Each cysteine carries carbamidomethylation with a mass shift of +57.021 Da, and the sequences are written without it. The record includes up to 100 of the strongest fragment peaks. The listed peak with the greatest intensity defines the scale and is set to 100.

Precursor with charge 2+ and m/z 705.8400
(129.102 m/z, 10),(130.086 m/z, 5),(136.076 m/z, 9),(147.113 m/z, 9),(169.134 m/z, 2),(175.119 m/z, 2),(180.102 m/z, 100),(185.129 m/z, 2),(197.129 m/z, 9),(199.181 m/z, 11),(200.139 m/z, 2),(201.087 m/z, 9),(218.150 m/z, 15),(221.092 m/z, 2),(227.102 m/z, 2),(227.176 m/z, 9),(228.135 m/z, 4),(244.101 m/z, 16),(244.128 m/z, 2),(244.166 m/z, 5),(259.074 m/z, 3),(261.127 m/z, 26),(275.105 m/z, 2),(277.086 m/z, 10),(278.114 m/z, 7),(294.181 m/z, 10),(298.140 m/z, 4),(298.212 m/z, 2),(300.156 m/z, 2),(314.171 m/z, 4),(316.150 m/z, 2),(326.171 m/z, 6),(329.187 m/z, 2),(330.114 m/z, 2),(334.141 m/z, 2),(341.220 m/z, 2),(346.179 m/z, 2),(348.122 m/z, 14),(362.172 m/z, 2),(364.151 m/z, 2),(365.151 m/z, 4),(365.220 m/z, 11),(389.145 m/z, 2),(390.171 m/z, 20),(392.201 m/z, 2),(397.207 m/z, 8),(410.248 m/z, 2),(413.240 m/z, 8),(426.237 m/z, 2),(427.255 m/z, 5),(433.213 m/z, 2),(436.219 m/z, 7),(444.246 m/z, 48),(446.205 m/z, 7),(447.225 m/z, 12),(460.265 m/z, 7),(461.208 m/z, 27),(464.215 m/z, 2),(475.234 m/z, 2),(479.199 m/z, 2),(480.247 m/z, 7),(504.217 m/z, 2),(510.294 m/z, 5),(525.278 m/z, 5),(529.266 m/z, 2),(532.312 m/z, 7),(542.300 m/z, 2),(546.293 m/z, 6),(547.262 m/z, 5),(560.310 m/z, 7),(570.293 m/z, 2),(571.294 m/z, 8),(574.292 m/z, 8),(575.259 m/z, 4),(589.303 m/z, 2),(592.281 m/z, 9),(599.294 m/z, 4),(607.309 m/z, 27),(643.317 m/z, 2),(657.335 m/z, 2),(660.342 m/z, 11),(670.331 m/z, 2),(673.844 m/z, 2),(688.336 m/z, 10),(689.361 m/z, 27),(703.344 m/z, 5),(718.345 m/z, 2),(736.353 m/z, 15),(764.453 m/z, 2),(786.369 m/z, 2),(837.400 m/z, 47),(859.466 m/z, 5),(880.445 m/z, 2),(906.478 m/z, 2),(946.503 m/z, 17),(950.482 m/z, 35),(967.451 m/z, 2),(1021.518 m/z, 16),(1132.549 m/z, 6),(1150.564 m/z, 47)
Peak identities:
147.113 → y1
218.150 → y2
444.246 → y4
607.309 → y5
736.353 → y6
837.400 → y7
950.482 → y8
1021.518 → y9
1150.564 → y10
261.127 → b2
390.171 → b3
461.208 → b4
574.292 → b5
967.451 → b8
129.102 → y1-H2O
130.086 → y1-NH3
200.139 → y2-H2O
426.237 → y4-H2O
589.303 → y5-H2O
718.345 → y6-H2O
1132.549 → y10-H2O
197.129 → b2-CH4SO
326.171 → b3-CH4SO
397.207 → b4-CH4SO
510.294 → b5-CH4SO
657.335 → b6-H2O
786.369 → b7-H2O
362.172 → a3
433.213 → a4
546.293 → a5
673.844 → p-CH4SO²⁺
185.129 → int(AL)
201.087 → int(EA)
227.102 → int(PE)
259.074 → int(M(+15.99)E-H2O)
277.086 → int(M(+15.99)E)
298.140 → int(PEA)
314.171 → int(EAL)
330.114 → int(M(+15.99)EA-H2O)
348.122 → int(M(+15.99)EA)
136.076 → imm Y
Best hit: LM(+15.99)EALTEYPEAK (prob. 90%)
Precursor error: -6.6 ppm | Bonds covered: 9 of 11 | Protein's organism: Homo sapiens | Precursor neutral mass: 1409.665 Da | Order taken from the database: L1-M2, P9-E10

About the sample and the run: Source species: Homo sapiens. Tandem mass spectra were obtained by HCD.